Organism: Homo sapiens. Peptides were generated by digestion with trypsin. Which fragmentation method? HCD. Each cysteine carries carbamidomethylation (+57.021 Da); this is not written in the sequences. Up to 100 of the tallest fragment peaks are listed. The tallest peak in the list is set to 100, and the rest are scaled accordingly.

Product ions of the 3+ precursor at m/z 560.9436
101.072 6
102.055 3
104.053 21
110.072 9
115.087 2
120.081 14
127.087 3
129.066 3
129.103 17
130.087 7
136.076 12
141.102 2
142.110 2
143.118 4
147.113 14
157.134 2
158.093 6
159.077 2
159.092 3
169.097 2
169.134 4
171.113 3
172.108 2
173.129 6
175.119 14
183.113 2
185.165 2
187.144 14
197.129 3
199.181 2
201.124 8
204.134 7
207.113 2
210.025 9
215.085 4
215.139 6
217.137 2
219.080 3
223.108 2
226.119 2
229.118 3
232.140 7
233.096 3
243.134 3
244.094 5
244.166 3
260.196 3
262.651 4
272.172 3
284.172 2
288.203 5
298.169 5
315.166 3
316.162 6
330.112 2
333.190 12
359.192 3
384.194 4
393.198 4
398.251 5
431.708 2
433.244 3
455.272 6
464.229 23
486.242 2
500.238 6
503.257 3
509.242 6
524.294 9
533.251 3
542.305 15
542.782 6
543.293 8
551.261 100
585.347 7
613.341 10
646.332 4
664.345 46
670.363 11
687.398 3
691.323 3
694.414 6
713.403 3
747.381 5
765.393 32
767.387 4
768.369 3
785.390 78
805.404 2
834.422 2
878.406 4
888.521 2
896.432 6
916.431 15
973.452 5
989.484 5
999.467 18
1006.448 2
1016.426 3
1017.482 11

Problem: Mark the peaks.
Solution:
551.26: y5+
785.39: b9+
664.35: y6+
765.39: y7+
464.23: y4+
104.05: Imm-M
999.47: b11-H2O+
542.31: b6+
916.43: b10+
175.12: y1+
187.14: internal TL-CO
333.19: y3+
670.36: b8+
1017.48: b11+
613.34: b7+
524.29: b6-H2O+
201.12: internal LS
585.35: a7+
232.14: y2+
215.14: internal TL
896.43: y8+
173.13: internal LS-CO
316.16: y3-NH3+
500.24: b11-H2O++
158.09: y1-NH3+
101.07: internal AG-CO
455.27: b5+
509.24: b11++
989.48: a11+
244.09: internal AGD
298.17: b7-H2O++
398.25: b4+
747.38: y7-H2O+
262.65: b6-H2O++
767.39: b9-H2O+
143.12: internal GL-CO
215.09: internal MT-H2O
393.20: b9++
646.33: y6-H2O+
384.19: b9-H2O++
233.10: internal MT
219.08: internal SM
533.25: y5-H2O+
197.13: internal TL-H2O
129.07: internal AG
768.37: b9-NH3+
315.17: internal GLGS
171.11: internal GL
159.08: internal SA
183.11: internal LS-H2O

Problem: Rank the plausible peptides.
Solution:
  RAGLGSAGDMTLSMTGR | high, 99%

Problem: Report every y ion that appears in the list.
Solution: y1, y2, y3, y4, y5, y6, y7 and y8.

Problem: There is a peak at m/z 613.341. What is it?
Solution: m/z 613.341 is identified as b7+, representing the first 7 residues (RAGLGSA), charge 1+.